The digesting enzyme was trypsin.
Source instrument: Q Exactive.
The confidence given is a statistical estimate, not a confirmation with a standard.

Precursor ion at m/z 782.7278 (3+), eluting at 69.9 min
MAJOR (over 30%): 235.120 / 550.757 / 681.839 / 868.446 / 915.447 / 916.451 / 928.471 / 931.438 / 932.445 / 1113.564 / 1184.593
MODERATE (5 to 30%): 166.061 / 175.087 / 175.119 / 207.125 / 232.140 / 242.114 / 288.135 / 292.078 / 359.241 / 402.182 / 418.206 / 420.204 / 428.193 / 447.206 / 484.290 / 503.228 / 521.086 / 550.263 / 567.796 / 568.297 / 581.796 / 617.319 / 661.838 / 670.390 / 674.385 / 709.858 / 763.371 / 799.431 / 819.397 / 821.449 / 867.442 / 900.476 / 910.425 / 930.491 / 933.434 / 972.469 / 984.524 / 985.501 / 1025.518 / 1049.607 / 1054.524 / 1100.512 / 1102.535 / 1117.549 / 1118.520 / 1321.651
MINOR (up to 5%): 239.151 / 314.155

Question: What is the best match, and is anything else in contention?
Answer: VRIDSVEEPHAEYFSVEAIR (confidence 99%)

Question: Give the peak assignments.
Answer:
  175.119 y1
  359.241 y3
  674.385 y6
  821.449 y7
  984.524 y8
  1113.564 y9
  1184.593 y10
  1321.651 y11
  709.858 y12(2+)
  484.290 b4
  670.390 b6
  799.431 b7
  928.471 b8
  1025.518 b9
  581.796 b10(2+)
  617.319 b11(2+)
  681.839 b12(2+)
  763.371 b13(2+)
  239.151 b2-17
  900.476 a8

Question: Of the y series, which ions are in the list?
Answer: y1, y3, y6, y7, y8, y9, y10, y11 and y12.

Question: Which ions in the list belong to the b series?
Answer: b4, b6, b7, b8, b9, b10, b11, b12 and b13.

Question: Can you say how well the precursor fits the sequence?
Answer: We calculate m/z 782.7290, so the error is -1.5 ppm.